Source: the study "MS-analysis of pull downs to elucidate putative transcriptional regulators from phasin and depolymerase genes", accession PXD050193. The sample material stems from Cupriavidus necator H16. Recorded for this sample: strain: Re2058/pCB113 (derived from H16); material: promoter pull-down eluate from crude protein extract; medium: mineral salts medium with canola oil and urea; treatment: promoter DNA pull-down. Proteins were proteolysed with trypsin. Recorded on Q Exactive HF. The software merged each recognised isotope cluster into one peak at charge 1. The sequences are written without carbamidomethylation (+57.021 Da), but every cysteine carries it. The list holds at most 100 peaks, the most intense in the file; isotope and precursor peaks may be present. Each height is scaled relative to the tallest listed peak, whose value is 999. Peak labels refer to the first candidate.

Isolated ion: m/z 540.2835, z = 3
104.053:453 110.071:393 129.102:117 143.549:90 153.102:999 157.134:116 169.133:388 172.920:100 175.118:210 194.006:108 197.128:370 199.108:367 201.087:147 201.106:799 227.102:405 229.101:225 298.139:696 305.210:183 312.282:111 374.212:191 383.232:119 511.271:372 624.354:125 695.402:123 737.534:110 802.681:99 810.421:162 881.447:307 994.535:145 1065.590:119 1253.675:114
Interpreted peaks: 175.118 = y1 +R, 374.212 = y3 +QA, 511.271 = y4 +H, 624.354 = y5 +I, 695.402 = y6 +A, 810.421 = y7 +D, 881.447 = y8 +A, 994.535 = y9 +L, 1065.590 = y10 +A, 197.128 = b2 +VP, 169.133 = a2, 199.108 = internal-PE-CO, 201.087 = internal-EA, 201.106 = internal-PM-CO, 227.102 = internal-PE, 229.101 = internal-PM, 298.139 = internal-PEA, 104.053 = M immonium, 110.071 = H immonium
Match: VPMPEALADAIHQAR, 99%
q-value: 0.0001
Precursor neutral mass: 1617.829 Da
Residues the ladder does not order: V1-P2, M3-E5, Q13-A14